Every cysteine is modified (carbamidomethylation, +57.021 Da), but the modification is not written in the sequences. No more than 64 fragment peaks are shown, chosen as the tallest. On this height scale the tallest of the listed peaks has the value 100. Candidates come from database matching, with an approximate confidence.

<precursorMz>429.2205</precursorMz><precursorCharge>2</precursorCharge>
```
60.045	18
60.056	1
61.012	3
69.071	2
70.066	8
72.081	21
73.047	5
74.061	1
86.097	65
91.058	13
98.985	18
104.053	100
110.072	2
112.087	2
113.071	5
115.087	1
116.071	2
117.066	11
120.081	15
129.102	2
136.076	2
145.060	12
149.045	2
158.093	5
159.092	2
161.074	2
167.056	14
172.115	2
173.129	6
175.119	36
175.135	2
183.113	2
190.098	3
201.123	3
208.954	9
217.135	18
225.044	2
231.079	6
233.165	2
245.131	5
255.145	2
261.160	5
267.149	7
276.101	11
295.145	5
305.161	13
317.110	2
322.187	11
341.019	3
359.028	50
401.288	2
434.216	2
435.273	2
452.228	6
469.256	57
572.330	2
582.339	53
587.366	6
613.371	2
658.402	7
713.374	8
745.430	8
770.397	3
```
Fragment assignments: 175.119 (y1+ +R), 322.187 (y2+ +F), 469.256 (y3+ +F), 582.339 (y4+ +I), 713.374 (y5+ +M), 770.397 (y6+ +G), 145.060 (b2+ +SG), 276.101 (b3+ +M), 158.093 (y1-NH3+), 305.161 (y2-NH3+), 452.228 (y3-NH3+), 60.045 (a1+), 117.066 (a2+), 217.135 (internal-MI-CO), 233.165 (internal-IF-CO), 245.131 (internal-MI), 261.160 (internal-IF), 267.149 (internal-FF-CO), 295.145 (internal-FF), 86.097 (imm(L/I)), 104.053 (imm(M)), 112.087 (imm(R-NH3)), 120.081 (imm(F))
Top hit: SGMIFFR (99%)
Modified residues: none; Intensity explained: 67%; Protein match: Serine hydroxymethyltransferase (DPMN_026357, A0A9D4RE75); Residues: 263-269; Precursor neutral mass: 856.426 Da

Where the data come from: Species sampled: Dreissena polymorpha. Protein digestion was performed with trypsin. Instrument used: Q Exactive.